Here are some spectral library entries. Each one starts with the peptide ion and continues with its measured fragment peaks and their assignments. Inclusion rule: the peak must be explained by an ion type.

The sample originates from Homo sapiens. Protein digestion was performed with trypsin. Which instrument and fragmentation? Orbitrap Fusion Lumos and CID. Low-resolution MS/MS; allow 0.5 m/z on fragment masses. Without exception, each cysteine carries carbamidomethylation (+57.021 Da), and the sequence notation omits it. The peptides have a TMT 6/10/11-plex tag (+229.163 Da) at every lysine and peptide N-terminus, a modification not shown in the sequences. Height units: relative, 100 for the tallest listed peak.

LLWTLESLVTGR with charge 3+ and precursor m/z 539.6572
<pre>
232.1/14 "y(2)+"
316.8/7 "y(6)++"
333.2/32 "y(3)+"
381.3/18 "y(7)++"
428.8/9 "y(8)-H2O++ or b(5)++"
432.3/90 "y(4)+"
437.9/8 "y(8)++"
493.3/25 "b(6)++"
533.8/25 "p-H2O+++"
584.4/100 "b(8)-H2O++"
593.3/39 "b(8)++"
632.4/13 "y(6)+"
643.0/51 "b(9)++"
693.5/45 "b(10)++"
743.5/7 "b(4)+"
761.4/10 "y(7)+"
856.5/11 "b(5)+"
1054.7/10 "b(7)-H2O+"
</pre>
Conf.: almost certain, 99%

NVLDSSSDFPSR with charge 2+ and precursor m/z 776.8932
<pre>
344.3/7 "b(1)+"
359.1/2 "y(3)+"
415.3/2 "a(2)+"
443.3/7 "b(2)+"
488.2/3 "y(4)-H2O+"
489.2/3 "y(4)-NH3+"
506.3/85 "y(4)+"
507.3/4 "y(4)+ M+1"
556.4/7 "b(3)+"
654.4/1 "b(4)-NH3+"
671.4/47 "b(4)+"
672.5/2 "b(4)+ M+1"
768.0/14 "p-H2O++"
827.5/1 "b(6)-H2O+"
845.5/3 "b(6)+"
882.4/44 "y(8)+"
883.4/4 "y(8)+ M+1"
932.5/2 "b(7)+"
997.4/9 "y(9)+"
1029.5/4 "b(8)-H2O+"
1047.6/100 "b(8)+"
1048.5/7 "b(8)+ M+1"
1110.5/10 "y(10)+"
1194.6/11 "b(9)+"
1195.7/1 "b(9)+ M+1"
1209.6/5 "y(11)+"
</pre>
Conf.: almost certain, 99%

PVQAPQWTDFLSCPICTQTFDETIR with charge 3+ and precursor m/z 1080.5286
<pre>
426.3/20 "b(2)+"
554.4/29 "b(3)+"
625.4/59 "b(4)+"
633.4/34 "y(5)+"
741.0/90 "y(12)++"
780.4/22 "y(6)+"
800.6/35 "b(12)++"
821.0/73 "y(13)++"
850.5/42 "b(6)+"
851.5/14 "b(6)+ M+1"
864.5/39 "y(14)++"
871.6/31 "b(13)-H2O++"
881.4/55 "y(7)+"
882.4/27 "y(7)+ M+1"
921.0/21 "y(15)++"
976.7/15 "b(15)-H2O++"
985.7/41 "b(15)++"
994.6/15 "y(16)++"
1009.6/32 "y(8)+"
1036.6/33 "b(7)+"
1037.6/14 "b(7)+ M+1"
1110.5/36 "y(9)+"
1111.6/26 "y(9)+ M+1"
1230.8/29 "b(19)++"
1252.7/38 "b(9)+"
1253.6/24 "b(9)+ M+1"
1270.6/66 "y(10)+"
1271.6/45 "y(10)+ M+1"
1295.4/40 "b(20)-H2O++"
1304.4/13 "b(20)++"
1399.7/27 "b(10)+"
1400.7/23 "b(10)+ M+1"
1426.6/21 "b(22)++"
1462.7/13 "y(12)-H2O+"
1480.7/100 "y(12)+"
1481.7/75 "y(12)+ M+1"
1512.8/39 "b(11)+"
1513.7/35 "b(11)+ M+1"
1533.5/17 "b(24)++"
1599.8/35 "b(12)+"
1600.8/28 "b(12)+ M+1"
1640.7/14 "y(13)+"
1727.7/14 "y(14)+"
1759.8/42 "b(13)+"
1760.8/53 "b(13)+ M+1"
</pre>
Conf.: almost certain, 99%